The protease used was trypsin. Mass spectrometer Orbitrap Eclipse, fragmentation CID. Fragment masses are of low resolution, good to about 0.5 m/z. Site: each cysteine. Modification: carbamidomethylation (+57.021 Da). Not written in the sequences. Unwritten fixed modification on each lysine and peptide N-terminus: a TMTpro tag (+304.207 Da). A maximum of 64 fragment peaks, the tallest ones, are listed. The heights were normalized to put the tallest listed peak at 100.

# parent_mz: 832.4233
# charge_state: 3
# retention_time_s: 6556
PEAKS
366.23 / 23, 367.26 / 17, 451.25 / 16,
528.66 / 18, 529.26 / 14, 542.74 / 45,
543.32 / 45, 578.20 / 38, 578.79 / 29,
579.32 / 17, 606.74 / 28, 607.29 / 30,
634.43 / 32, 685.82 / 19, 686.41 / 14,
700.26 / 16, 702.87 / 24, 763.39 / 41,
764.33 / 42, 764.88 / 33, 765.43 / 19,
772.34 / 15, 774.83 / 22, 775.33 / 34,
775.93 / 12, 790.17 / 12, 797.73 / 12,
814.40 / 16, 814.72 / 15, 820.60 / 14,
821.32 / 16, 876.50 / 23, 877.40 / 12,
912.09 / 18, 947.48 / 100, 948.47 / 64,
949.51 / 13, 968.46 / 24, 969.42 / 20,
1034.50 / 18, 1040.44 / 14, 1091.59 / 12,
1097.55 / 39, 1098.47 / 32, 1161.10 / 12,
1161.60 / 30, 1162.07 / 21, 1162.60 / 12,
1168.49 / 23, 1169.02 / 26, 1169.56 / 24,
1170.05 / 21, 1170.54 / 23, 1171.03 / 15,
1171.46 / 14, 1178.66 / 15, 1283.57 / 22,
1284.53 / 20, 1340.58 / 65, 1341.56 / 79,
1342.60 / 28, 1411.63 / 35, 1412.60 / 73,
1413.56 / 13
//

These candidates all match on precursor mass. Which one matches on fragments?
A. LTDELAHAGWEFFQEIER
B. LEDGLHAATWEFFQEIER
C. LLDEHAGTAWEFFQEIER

Final answer: A, LTDELAHAGWEFFQEIER.

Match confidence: high, 99%
Ion assignments: {"y(4)-NH3": 529.26, "b(7)^2+": 542.74, "b(8)^2+ or y(14)^3+": 578.20, "b(9)^2+": 607.29, "b(3)": 634.43, "b(4)": 763.39, "b(11)^2+": 764.33, "y(12)^2+": 775.33, "y(6)": 821.32, "b(5)": 876.50, "b(5) iso1": 877.40, "b(6)": 947.48, "b(6) iso1": 948.47, "y(7)": 968.46, "y(8)": 1097.55, "y(8) iso1": 1098.47, "b(17)^2+": 1161.10, "y(9)": 1283.57, "y(9) iso1": 1284.53, "y(10)": 1340.58, "y(11)": 1411.63}